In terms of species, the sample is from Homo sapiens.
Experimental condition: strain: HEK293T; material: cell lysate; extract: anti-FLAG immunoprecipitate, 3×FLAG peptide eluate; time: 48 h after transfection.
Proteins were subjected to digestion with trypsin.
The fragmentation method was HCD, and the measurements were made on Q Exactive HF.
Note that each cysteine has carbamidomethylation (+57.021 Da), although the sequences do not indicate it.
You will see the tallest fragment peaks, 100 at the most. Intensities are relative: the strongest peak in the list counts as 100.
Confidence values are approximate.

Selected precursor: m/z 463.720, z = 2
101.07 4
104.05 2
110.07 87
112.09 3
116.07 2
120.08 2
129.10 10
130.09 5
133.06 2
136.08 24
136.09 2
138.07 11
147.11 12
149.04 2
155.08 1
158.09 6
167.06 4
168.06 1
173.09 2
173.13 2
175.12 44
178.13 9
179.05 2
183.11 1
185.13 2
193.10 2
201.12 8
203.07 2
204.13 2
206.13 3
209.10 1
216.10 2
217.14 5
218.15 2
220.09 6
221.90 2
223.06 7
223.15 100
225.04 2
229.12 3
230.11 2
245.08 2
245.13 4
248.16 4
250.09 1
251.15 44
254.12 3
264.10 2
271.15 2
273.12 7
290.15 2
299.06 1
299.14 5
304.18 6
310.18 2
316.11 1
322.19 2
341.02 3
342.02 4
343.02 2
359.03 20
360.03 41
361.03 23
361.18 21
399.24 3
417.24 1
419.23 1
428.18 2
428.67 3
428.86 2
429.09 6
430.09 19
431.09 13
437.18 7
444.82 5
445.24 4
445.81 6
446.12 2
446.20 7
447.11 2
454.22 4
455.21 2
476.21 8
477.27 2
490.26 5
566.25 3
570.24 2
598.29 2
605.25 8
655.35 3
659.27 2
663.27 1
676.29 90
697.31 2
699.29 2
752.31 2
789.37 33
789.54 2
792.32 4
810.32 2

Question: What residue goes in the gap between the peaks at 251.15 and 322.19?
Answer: Peak-to-peak difference 71.04; matches alanine (A), residue mass 71.04.

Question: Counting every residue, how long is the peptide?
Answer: Residue count: 8.

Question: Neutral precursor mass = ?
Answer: A neutral mass of 925.425 Da follows from (m/z − 1.00728) × 2.

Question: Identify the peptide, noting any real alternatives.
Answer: HIAEDADR
Assignment confidence: 0.99

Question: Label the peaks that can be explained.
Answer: y1 = 175.12, y2 = 290.15, y3 = 361.18, y4 = 476.21, y5 = 605.25, y6 = 676.29, y7 = 789.37, b2 = 251.15, b3 = 322.19, b5 = 566.25, b7 = 752.31, y1-NH3 = 158.09, y2-NH3 = 273.12, y6-NH3 = 659.27, b3-H2O = 304.18, a2 = 223.15, int(IA) = 185.13, int(ED) = 245.08, int(AED) = 316.11, imm(H) = 110.07, imm(R-NH3) = 112.09